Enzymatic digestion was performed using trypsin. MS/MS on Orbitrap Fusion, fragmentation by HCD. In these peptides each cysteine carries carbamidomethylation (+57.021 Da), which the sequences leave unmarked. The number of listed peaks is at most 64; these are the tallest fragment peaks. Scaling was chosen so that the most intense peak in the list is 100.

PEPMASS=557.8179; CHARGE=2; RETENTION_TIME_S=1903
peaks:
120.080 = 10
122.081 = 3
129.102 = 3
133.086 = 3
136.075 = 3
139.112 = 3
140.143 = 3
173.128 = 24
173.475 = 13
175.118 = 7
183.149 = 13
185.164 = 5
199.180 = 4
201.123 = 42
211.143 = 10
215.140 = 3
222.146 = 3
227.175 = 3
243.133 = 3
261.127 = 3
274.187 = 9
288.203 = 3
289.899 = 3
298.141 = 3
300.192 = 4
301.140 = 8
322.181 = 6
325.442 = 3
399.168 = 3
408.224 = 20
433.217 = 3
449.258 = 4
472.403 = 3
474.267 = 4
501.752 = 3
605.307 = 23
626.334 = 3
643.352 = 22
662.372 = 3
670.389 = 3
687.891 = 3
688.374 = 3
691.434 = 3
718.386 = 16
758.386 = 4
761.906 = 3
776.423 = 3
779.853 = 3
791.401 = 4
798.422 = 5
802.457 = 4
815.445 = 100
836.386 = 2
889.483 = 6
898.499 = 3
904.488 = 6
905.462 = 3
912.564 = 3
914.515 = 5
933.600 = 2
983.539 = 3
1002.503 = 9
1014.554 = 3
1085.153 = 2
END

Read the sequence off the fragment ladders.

At charge 2+, a precursor m/z of 557.8179 gives a neutral mass of 1113.621 Da.

Reading the y ions from the C-terminus, with water plus a proton (19.018) as the start:
y1 175.118: +156.100 = R
y2 274.187: +99.069 = V
y4 474.267: +200.080 = a gap that fits A + E (order open)
y5 605.307: +131.040 = M
y6 718.386: +113.079 = L/I
y7 815.445: +97.059 = P
y8 914.515: +99.070 = V
Taking the last y ion from MH+ leaves 200.11 = a gap that fits L/I + S, or T + V (order open)

In the b series, reading runs from the N-terminus and begins at a proton (1.007):
b2 201.123: +200.116 = a gap that fits L/I + S, or T + V (order open)
b3 300.192: +99.069 = V

These singly charged ions give only part of the sequence: [gap 200.116]VPLM[gap 200.080]VR. Each L may be isoleucine.

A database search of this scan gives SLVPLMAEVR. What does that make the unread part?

200.116: SL, 200.116 by calculation
200.080: AE, 200.080 by calculation
Calculated mass 1113.622 Da; observed 1113.621 Da.

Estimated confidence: 0.99
Explained peaks: y1 at 175.118 | y2 at 274.187 | y4 at 474.267 | y5 at 605.307 | y6 at 718.386 | y7 at 815.445 | y7^2+ at 408.224 | y8 at 914.515 | b2 at 201.123 | b3 at 300.192 | y7-NH3 at 798.422 | a2 at 173.128 | internal PL-CO at 183.149 | internal PL at 211.143